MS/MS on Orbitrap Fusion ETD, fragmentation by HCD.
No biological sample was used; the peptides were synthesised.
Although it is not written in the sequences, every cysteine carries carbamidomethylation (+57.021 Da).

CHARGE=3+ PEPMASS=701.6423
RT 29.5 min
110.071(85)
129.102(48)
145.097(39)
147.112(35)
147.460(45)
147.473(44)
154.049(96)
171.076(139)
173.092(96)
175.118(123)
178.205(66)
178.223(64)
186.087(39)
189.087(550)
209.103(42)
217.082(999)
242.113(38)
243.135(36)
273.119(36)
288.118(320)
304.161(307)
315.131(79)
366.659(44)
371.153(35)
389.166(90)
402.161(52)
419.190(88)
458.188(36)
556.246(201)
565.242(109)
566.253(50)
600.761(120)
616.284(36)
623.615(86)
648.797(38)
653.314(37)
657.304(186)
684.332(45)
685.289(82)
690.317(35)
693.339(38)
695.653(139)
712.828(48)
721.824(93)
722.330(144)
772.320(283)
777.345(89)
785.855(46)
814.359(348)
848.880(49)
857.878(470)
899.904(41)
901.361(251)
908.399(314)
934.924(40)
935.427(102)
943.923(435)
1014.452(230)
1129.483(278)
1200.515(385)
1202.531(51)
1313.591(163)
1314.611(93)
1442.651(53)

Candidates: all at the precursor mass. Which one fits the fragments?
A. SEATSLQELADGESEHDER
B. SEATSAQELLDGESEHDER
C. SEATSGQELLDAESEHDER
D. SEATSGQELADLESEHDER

The answer is D. Ion matches (b and y): 15 for A, 15 for B, 22 for C and 24 for D.

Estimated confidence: firm
Peaks accounted for:
mz,ion
110.071,imm. H
145.097,internal-AT-28
173.092,internal-AT
175.118,y1
186.087,internal-GQ
189.087,a2
217.082,b2
243.135,internal-EL
273.119,internal-SGQ
288.118,b3
304.161,y2
315.131,internal-GQE
371.153,b4-18
389.166,b4
402.161,y3-17
419.190,y3
458.188,b5-18
556.246,y4
565.242,y9^2+
600.761,y10^2+
648.797,y11-17^2+
657.304,y11^2+
685.289,y5
712.828,y12-18^2+
721.824,y12^2+
722.330,y12^2+ 13C
772.320,y6
777.345,y13-17^2+
785.855,y13^2+
814.359,y14^2+
848.880,y15-18^2+
857.878,y15^2+
899.904,y16-17^2+
901.361,y7
908.399,y16^2+
934.924,y17-18^2+
943.923,y17^2+
1014.452,y8
1129.483,y9
1200.515,y10
1313.591,y11
1314.611,y11 13C
1442.651,y12